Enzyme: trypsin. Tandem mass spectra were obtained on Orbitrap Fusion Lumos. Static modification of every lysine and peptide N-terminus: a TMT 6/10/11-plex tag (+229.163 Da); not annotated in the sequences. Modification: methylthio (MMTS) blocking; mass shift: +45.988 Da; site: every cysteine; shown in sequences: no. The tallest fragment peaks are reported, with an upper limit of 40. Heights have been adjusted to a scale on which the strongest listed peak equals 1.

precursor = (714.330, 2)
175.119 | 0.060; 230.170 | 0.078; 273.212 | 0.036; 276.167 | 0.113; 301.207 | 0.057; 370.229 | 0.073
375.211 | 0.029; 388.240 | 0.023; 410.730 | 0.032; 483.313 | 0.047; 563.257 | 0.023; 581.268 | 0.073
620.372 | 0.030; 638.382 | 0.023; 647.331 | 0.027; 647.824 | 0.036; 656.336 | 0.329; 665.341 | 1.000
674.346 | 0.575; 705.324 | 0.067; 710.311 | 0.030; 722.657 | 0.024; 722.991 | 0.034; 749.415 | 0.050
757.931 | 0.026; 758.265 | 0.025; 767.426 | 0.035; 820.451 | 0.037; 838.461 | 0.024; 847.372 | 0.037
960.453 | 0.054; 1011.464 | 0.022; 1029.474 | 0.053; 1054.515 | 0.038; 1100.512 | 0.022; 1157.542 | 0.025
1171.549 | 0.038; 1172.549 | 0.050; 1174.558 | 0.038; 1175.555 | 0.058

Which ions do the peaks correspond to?
175.119: y1 +R, 276.167: y2 +T, 710.311: y6, 847.372: y7 +H, 960.453: y8 +L, 301.207: b1 +A, 1029.474: y9-H3PO4, 370.229: b2-H3PO4, 483.313: b3-H3PO4, 620.372: b4-H3PO4, 1054.515: b8-H3PO4, 273.212: a1, 665.341: prec-H3PO4²⁺, 705.324: prec-H2O²⁺, 230.170: intact tag

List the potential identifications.
AS[+79.9663]LHAM[+15.9949]ESTR, probability 98%